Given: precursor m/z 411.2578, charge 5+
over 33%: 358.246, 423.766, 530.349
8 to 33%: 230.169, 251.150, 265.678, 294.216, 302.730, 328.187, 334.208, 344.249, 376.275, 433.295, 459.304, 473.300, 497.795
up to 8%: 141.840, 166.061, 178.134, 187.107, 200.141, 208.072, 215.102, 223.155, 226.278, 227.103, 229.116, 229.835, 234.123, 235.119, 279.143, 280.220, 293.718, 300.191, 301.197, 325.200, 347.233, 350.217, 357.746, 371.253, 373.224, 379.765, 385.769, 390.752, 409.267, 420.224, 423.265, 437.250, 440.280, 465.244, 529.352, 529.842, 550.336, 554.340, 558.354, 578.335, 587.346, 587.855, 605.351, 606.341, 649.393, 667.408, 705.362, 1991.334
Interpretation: (tmt)-K(tmt)QMVIDVLHPGK(tmt)
Posterior probability: 0.99
Not ruled out: none in contention
Elemental formula: C85[13C]12H165N20[15N]3O22S | Bond coverage: 11 of 11 | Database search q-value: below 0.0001 | Source protein: Small ribosomal subunit protein eS24 (RPS24, P62847)
Interpreted peaks: 187.107 is int(DV-CO) | 215.102 is int(DV) | 223.155 is int(LH-CO) | 229.116 is int(ID) | 230.169 is cleaved tag | 235.119 is int(HP) | 251.150 is int(LH) | 265.678 is y3²⁺ | 294.216 is b1²⁺ | 328.187 is int(VID) | 334.208 is y4²⁺ | 350.217 is int(VLH) | 358.246 is b2²⁺ | 376.275 is y1 | 390.752 is y5²⁺ | 423.766 is b3²⁺ | 433.295 is y2 | 440.280 is y6²⁺ | 465.244 is int(DVLH) | 473.300 is b4²⁺ | 497.795 is y7²⁺ | 529.842 is b5²⁺ | 530.349 is y3 | 554.340 is y8²⁺ | 649.393 is y4-H2O | 667.408 is y4

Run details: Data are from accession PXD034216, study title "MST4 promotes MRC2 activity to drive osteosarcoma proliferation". Material from Homo sapiens was analysed. Experimental condition: strain: SaOS-2; material: osteosarcoma cells; tmt mix: MST4 overexpression and empty vector control, three replicates each. enzyme=trypsin. Run on Orbitrap Fusion, fragmented with HCD.